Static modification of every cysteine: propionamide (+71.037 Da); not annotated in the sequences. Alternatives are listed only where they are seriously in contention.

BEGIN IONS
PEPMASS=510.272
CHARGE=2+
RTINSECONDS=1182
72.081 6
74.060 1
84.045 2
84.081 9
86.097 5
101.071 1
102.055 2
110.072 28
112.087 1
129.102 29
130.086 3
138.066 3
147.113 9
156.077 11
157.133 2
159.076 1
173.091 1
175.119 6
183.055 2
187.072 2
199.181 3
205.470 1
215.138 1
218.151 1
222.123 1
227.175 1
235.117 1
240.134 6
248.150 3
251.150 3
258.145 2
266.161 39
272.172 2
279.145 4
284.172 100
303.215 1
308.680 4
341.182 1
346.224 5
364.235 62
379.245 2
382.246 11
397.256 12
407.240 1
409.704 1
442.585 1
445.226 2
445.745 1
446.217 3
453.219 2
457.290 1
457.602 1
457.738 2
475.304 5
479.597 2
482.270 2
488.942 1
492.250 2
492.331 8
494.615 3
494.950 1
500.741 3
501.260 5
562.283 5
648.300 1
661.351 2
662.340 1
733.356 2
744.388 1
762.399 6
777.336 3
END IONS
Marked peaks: 147.113 y1 | 218.151 y2 | 562.283 y6 | 661.351 y7 | 762.399 y8 | 258.145 b2 | 129.102 y1-18 | 130.086 y1-17 | 744.388 y8-18 | 240.134 b2-18 | 341.182 b3-18 | 102.055 a1 | 72.081 V immonium | 74.060 T immonium | 84.045 E-18 immonium | 84.081 K-17 immonium
Best candidate: EKTVGSEAAK
Reliability: strong, 90%
Mods: none
Backbone bonds with an ion: 5 of 9
Source protein: Little elongation complex subunit 2 (ICE2, Q659A1)
Residues: 553-562
Protein's organism: Homo sapiens
Measured neutral mass: 1018.529 Da
Residues the ladder does not order: E1-K2, G5-A8

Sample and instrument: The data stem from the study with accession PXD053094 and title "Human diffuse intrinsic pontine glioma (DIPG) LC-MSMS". Sample source (organism): Homo sapiens. Conditions of this sample: material: anti-Flag immunoprecipitate from whole-cell lysate; extract: Flag affinity pull-down, SDS-PAGE gel bands. Protease used: trypsin. MS2 spectra: HCD, acquired on Q Exactive HF.